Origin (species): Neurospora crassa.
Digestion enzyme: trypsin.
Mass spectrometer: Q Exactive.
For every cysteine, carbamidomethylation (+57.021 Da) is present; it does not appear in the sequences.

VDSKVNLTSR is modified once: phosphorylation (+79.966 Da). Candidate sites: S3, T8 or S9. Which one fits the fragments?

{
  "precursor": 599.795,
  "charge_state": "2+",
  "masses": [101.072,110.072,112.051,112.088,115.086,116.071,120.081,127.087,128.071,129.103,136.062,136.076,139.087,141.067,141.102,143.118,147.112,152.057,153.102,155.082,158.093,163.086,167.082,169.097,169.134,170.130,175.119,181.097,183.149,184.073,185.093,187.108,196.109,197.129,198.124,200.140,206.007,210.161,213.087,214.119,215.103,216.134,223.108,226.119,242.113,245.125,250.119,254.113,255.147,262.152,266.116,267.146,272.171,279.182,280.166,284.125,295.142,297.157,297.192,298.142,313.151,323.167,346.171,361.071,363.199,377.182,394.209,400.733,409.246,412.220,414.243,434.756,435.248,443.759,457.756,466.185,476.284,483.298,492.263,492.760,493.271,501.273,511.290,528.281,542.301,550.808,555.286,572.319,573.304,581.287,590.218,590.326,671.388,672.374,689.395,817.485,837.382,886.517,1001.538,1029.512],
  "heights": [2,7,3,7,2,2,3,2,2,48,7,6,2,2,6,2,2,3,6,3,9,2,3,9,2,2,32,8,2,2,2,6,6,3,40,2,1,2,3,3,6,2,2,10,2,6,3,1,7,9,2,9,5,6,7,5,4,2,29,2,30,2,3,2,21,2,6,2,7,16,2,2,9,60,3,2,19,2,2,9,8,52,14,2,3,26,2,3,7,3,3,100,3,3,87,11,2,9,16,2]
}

Fits S3, not T8: y3 at 363.199, y5 at 590.326 and y6 at 689.395. Ion(s) y3 at 363.199, y5 at 590.326 and y6 at 689.395: match for S3, no match for S9. The peptide is VDS(+79.97)KVNLTSR, with the modification on S3.

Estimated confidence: high
Labelled peaks: imm R-NH3 at 112.088, y1-NH3 at 158.093, y1 at 175.119, a2 at 187.108, int. VN at 214.119, b2 at 215.103, y2-NH3 at 245.125, y2 at 262.152, b3-H3PO4 at 284.125, y3-NH3 at 346.171, y3 at 363.199, y7-NH3(2+) at 400.733, y7(2+) at 409.246, b4-H3PO4 at 412.220, y8-H3PO4(2+) at 443.759, y4 at 476.284, y9-H3PO4(2+) at 501.273, b5-H3PO4 at 511.290, parent-H3PO4(2+) at 550.808, y5-H2O at 572.319, y5-NH3 at 573.304, y5 at 590.326, y6-H2O at 671.388, y6-NH3 at 672.374, y6 at 689.395, y7 at 817.485, y8-H3PO4 at 886.517, y9-H3PO4 at 1001.538